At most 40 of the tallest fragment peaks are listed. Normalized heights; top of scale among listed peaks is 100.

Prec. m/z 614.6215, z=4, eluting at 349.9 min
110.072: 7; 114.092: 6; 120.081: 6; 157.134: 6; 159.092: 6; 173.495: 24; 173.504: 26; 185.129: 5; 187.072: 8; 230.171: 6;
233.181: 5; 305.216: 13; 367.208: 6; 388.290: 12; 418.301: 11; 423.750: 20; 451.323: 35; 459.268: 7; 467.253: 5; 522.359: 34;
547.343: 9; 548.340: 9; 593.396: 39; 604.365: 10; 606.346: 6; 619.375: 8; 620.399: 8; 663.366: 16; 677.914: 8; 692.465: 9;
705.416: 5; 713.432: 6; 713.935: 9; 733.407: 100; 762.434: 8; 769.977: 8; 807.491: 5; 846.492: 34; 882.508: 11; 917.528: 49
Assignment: (+304.21)-LEGELALADK(+304.21)DVAAK(+304.21)
Posterior probability: 99%
Mods: a TMTpro tag on the N-terminus, a TMTpro tag on K10 and a TMTpro tag on K15; Monoisotopic mass: 2454.4515 Da; Error: +2.2 ppm; Explained intensity: 76%; Precursor neutral mass: 2454.457 Da; Residues the ladder does not order: none
Peaks accounted for:
110.072: 7 "none"; 114.092: 6 "none"; 120.081: 6 "none"; 157.134: 6 "internal LA-CO"; 159.092: 6 "none"; 173.495: 24 "none"; 173.504: 26 "none"; 185.129: 5 "internal LA"; 187.072: 8 "internal EG"; 230.171: 6 "none";
233.181: 5 "none"; 305.216: 13 "cleaved tag"; 367.208: 6 "none"; 388.290: 12 "none"; 418.301: 11 "b1"; 423.750: 20 "none"; 451.323: 35 "y1"; 459.268: 7 "none"; 467.253: 5 "none"; 522.359: 34 "y2";
547.343: 9 "b2"; 548.340: 9 "internal DK(+304.21)"; 593.396: 39 "y3"; 604.365: 10 "b3"; 606.346: 6 "none"; 619.375: 8 "internal ADK(+304.21)"; 620.399: 8 "y6++"; 663.366: 16 "internal DK(+304.21)D"; 677.914: 8 "y7++"; 692.465: 9 "y4";
705.416: 5 "a4"; 713.432: 6 "y8++"; 713.935: 9 "y8++ isotope"; 733.407: 100 "b4"; 762.434: 8 "internal DK(+304.21)DV"; 769.977: 8 "y9++"; 807.491: 5 "y5"; 846.492: 34 "b5"; 882.508: 11 "b11++"; 917.528: 49 "b6"

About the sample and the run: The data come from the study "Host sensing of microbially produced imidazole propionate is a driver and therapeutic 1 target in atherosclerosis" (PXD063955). Sample: Mus musculus. Digestion of the proteins employed trypsin. Fragmentation by HCD; spectra measured on Orbitrap Fusion.